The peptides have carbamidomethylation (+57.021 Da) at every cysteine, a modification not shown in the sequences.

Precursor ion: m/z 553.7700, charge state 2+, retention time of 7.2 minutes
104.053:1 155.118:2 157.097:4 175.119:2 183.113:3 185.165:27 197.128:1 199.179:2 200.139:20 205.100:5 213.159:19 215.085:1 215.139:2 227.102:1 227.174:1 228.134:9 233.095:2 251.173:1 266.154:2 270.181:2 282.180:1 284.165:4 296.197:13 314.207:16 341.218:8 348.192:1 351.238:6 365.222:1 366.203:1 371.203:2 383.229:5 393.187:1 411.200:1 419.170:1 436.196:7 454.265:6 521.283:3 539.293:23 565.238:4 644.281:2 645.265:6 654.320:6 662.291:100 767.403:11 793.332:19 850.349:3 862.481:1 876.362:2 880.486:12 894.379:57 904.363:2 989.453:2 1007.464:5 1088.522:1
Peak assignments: 104.053 = M immonium; 175.119 = y1; 185.165 = a2; 197.128 = internal LT-H2O; 205.100 = internal TM-CO; 213.159 = b2; 215.085 = internal TM-H2O; 215.139 = internal LT; 227.102 = internal PE; 233.095 = internal TM; 296.197 = b3-H2O; 314.207 = b3; 419.170 = y3-NH3; 436.196 = y3; 565.238 = y4; 644.281 = y5-H2O; 645.265 = y5-NH3; 662.291 = y5; 793.332 = y6; 876.362 = y7-H2O; 894.379 = y7; 989.453 = y8-H2O; 1007.464 = y8
Sequence: VLTMPETCR
Reliability: high, 99%
Molecular formula: C45H79N13O15S2
Probably mixed in: NLLLDPASHK [z=2] - 228.134 = b2; 341.218 = b3; 371.203 = y3; 539.293 = y5; 654.320 = y6; 767.403 = y7; 880.486 = y8

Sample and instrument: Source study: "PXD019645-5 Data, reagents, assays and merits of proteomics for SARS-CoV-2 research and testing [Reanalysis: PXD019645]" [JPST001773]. Protease: trypsin. Measured on Orbitrap Fusion Lumos.